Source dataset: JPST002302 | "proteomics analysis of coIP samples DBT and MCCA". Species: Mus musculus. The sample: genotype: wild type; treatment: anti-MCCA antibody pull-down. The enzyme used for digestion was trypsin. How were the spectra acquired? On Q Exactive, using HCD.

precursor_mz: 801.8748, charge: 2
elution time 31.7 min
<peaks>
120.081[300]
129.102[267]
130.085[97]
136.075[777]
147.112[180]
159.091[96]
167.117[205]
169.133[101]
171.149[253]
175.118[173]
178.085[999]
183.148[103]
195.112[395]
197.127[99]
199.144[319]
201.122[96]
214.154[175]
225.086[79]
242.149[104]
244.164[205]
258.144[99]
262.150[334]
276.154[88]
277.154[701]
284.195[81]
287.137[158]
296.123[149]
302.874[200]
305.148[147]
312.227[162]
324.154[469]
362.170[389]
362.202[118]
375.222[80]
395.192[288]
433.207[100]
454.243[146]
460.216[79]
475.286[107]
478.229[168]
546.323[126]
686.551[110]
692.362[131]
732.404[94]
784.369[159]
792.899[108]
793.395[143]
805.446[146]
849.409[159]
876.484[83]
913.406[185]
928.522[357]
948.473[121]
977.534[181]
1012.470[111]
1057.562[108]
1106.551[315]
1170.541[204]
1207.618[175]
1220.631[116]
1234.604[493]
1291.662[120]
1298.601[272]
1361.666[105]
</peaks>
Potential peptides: {"[Acetyl]-YVGAGTVEFIM[Oxidation]DSR": "90%"}
Modified residues: acetylation on the N-terminus and oxidation on M11; Chemical formula: C70H107N17O24S; Calculated monoisotopic mass: 1601.7396 Da; Precursor mass error: -2.8 ppm; Intensity explained: 48%; Backbone bonds with an ion: 8 of 13; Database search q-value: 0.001; Observed mass: 1601.735 Da
Identified fragments: 178.09 is a1; 136.08 is immonium Y; 277.15 is a2; 1234.60 is y12-CH4SO; 362.17 is b3; 262.15 is y2; 1106.55 is y10-CH4SO; 120.08 is immonium F; 1298.60 is y12; 1170.54 is y10; 913.41 is y7; 175.12 is y1; 849.41 is y7-CH4SO; 784.37 is y6; 287.14 is b2-H2O; 305.15 is b2; 948.47 is y8-CH4SO; 1012.47 is y8; 433.21 is b4; 258.14 is int(GTV); 460.22 is y4-CH4SO